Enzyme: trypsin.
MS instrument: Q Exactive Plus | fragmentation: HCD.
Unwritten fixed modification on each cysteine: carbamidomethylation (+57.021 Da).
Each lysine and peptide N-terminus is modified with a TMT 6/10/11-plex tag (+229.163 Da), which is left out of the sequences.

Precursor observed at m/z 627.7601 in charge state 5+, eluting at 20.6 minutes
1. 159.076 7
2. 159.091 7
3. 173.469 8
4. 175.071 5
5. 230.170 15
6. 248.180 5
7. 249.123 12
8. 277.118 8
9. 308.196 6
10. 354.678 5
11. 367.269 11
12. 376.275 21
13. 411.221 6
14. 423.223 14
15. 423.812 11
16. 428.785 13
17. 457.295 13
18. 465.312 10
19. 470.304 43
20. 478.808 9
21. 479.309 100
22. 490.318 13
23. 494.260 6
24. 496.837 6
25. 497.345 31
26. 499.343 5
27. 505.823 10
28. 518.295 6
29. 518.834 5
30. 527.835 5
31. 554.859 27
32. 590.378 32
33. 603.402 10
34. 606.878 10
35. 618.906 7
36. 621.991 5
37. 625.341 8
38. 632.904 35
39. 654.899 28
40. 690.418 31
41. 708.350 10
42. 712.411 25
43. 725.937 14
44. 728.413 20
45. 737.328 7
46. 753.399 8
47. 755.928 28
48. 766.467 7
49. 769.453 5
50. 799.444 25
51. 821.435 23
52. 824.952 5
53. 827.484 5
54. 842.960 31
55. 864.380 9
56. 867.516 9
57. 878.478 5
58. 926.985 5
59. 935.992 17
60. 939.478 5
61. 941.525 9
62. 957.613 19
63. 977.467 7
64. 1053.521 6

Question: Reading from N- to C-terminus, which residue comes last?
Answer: K, that is, lysine.

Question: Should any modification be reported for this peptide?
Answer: Modified: yes (deamidation on N9).

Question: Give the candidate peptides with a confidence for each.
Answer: KTPATPPIN[+0.9840]ASSSDEADFIKK
Assignment confidence: confident

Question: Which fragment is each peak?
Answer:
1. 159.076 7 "internal AS"
2. 159.091 7 "unassigned"
3. 173.469 8 "unassigned"
4. 175.071 5 "internal SS"
5. 230.170 15 "intact tag"
6. 248.180 5 "unassigned"
7. 249.123 12 "unassigned"
8. 277.118 8 "unassigned"
9. 308.196 6 "internal PPI"
10. 354.678 5 "unassigned"
11. 367.269 11 "y2^2+"
12. 376.275 21 "y1"
13. 411.221 6 "unassigned"
14. 423.223 14 "internal PPIN[+0.9840]"
15. 423.812 11 "y3^2+"
16. 428.785 13 "b4^2+"
17. 457.295 13 "unassigned"
18. 465.312 10 "unassigned"
19. 470.304 43 "b5-H2O^2+"
20. 478.808 9 "unassigned"
21. 479.309 100 "b5^2+"
22. 490.318 13 "unassigned"
23. 494.260 6 "internal PPIN[+0.9840]A"
24. 496.837 6 "unassigned"
25. 497.345 31 "y4^2+"
26. 499.343 5 "unassigned"
27. 505.823 10 "unassigned"
28. 518.295 6 "unassigned"
29. 518.834 5 "b6-H2O^2+"
30. 527.835 5 "b6^2+"
31. 554.859 27 "y5^2+"
32. 590.378 32 "y6^2+"
33. 603.402 10 "unassigned"
34. 606.878 10 "unassigned"
35. 618.906 7 "unassigned"
36. 621.991 5 "unassigned"
37. 625.341 8 "unassigned"
38. 632.904 35 "b8^2+"
39. 654.899 28 "y7^2+"
40. 690.418 31 "b9^2+"
41. 708.350 10 "unassigned"
42. 712.411 25 "y8^2+"
43. 725.937 14 "b10^2+"
44. 728.413 20 "unassigned"
45. 737.328 7 "unassigned"
46. 753.399 8 "unassigned"
47. 755.928 28 "y9^2+"
48. 766.467 7 "unassigned"
49. 769.453 5 "b11^2+"
50. 799.444 25 "y10^2+"
51. 821.435 23 "unassigned"
52. 824.952 5 "unassigned"
53. 827.484 5 "unassigned"
54. 842.960 31 "y11^2+"
55. 864.380 9 "unassigned"
56. 867.516 9 "unassigned"
57. 878.478 5 "y12^2+"
58. 926.985 5 "y13-H2O^2+"
59. 935.992 17 "y13^2+"
60. 939.478 5 "unassigned"
61. 941.525 9 "unassigned"
62. 957.613 19 "b5"
63. 977.467 7 "unassigned"
64. 1053.521 6 "unassigned"